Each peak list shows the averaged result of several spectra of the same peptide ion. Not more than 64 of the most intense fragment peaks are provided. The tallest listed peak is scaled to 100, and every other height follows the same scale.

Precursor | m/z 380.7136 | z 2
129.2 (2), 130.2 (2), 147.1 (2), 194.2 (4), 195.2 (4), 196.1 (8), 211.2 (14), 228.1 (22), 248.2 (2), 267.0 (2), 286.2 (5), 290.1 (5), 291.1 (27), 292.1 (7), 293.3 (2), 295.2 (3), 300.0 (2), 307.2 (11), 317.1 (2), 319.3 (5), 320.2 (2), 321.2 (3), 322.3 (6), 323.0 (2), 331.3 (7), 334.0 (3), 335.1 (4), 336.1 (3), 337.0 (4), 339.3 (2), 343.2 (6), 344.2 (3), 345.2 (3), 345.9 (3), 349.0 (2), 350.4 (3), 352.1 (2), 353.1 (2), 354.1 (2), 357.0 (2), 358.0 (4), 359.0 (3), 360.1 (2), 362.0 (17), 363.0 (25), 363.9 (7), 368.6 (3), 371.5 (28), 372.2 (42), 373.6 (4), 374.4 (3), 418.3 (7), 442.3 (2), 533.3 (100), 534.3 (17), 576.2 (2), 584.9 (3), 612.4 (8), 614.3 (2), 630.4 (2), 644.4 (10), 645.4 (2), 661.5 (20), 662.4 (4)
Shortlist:
1. VQDVATK (99%)
Molecular formula: C32H57N9O12 | Calculated mass: 759.4127 Da | Backbone bonds with an ion: 6 of 6 | Organism: Schizosaccharomyces pombe
Annotated peaks: y1 = 147.1, b2-NH3 = 211.2, b2 = 228.1, y2 = 248.2, y3 = 319.3, b3 = 343.2, parent-H2O 2+ = 372.2, y4 = 418.3, b4 = 442.3, y5 = 533.3, y5 13C = 534.3, b6 = 614.3, y6-NH3 = 644.4, y6-NH3 13C = 645.4, y6 = 661.5, y6 13C = 662.4

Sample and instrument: Sample organism: Schizosaccharomyces pombe. Fragment ions were generated by CID. The fragment scans are low resolution (about ±0.5 m/z).